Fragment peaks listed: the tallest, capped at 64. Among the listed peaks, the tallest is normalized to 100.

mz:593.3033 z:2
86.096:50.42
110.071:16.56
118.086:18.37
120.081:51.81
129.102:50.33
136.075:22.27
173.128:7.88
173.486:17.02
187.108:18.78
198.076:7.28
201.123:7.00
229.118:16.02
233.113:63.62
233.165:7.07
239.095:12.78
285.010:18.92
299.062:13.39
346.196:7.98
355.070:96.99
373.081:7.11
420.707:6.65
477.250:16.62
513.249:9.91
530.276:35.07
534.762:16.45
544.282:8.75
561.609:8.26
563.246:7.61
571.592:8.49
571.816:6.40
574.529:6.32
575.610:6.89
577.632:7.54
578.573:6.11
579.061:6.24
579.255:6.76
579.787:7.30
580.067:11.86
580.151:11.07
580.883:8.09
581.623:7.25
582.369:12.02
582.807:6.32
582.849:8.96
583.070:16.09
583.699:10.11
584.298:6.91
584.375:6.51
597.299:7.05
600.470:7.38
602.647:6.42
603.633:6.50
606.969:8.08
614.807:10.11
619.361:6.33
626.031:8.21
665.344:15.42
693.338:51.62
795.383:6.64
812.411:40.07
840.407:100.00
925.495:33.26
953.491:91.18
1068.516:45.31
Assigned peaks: b6 at 840.407, b7 at 953.491, y2 at 233.113, F immonium at 120.081, b5 at 693.338, L/I immonium at 86.096, b8 at 1068.516, a6 at 812.411, b4 at 530.276, a7 at 925.495, Y immonium at 136.075, y1 at 118.086, b7^2 at 477.250, b8^2 at 534.762, internal ID at 229.118, a5 at 665.344, b4-NH3 at 513.249, y3 at 346.196, internal ID-CO at 201.123, prec-H2O^2 at 584.298, b6^2 at 420.707
Peptide call: RMIEYFIDV (98%)
Elemental formula: C55H84N12O15S
Calculated mass: 1184.5900 Da
Explained intensity: 57%
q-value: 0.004
Taxon: Homo sapiens
Observed mass: 1184.592 Da

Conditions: Species: Homo sapiens. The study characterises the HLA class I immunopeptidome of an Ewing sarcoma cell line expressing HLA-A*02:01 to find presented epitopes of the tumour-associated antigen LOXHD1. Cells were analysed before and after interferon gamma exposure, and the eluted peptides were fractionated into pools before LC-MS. Conditions of this sample: run type: fraction series; strain: SK-N-MC expressing HLA-A*02:01; material: cells; health: Ewing sarcoma; treatment: interferon gamma; dose: 100 IU/mL; time: 24 h; extract: HLA class I peptides (bb7.2 immunoprecipitation); fraction: 3. Protease treatment was omitted before the peptides were measured. Precursors were fragmented using HCD; instrument: Orbitrap Fusion.